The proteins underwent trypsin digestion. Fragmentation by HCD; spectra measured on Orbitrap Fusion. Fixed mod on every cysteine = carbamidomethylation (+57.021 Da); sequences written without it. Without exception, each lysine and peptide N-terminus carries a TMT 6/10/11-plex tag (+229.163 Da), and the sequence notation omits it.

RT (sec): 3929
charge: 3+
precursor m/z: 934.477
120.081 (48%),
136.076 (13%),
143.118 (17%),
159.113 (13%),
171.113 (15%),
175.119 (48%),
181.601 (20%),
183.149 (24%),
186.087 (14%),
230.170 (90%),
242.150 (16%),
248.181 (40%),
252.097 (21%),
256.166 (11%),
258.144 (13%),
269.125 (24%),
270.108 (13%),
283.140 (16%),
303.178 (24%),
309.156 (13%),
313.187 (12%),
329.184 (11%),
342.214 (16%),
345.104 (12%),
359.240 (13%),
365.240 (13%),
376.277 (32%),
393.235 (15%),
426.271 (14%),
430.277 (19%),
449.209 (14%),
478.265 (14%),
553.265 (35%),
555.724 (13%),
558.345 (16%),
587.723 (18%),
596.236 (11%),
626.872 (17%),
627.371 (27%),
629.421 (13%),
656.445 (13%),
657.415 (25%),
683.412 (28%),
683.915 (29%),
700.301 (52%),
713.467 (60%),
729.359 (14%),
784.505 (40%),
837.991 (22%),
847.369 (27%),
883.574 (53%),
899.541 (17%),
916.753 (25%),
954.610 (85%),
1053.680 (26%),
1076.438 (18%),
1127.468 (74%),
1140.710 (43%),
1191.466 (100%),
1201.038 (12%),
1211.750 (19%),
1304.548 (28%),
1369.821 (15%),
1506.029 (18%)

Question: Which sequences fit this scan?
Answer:
1) YCM[+15.9949]FNDDIQGTASVAVAGILAALR [99%]

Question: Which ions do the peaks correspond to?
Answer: {"b7": 1191.466, "whole tag": 230.170, "y10": 954.610, "b7-64": 1127.468, "y7": 713.467, "y9": 883.574, "b3": 700.301, "y1": 175.119, "Imm-F": 120.081, "y12": 1140.710, "y8": 784.505, "b2": 553.265, "b8": 1304.548, "b4": 847.369, "y11": 1053.680, "y4": 430.277, "y13": 1211.750, "b6": 1076.438, "internal VA-28": 143.118, "internal IQ": 242.150, "y3-17": 342.214, "internal VA": 171.113, "b1": 393.235, "y15": 1369.821, "internal QG": 186.087, "internal ASV": 258.144, "Imm-Y": 136.076, "a1": 365.240, "y3": 359.240, "y6": 656.445, "internal NDD": 345.104, "internal ASVA": 329.184, "internal LAA": 256.166}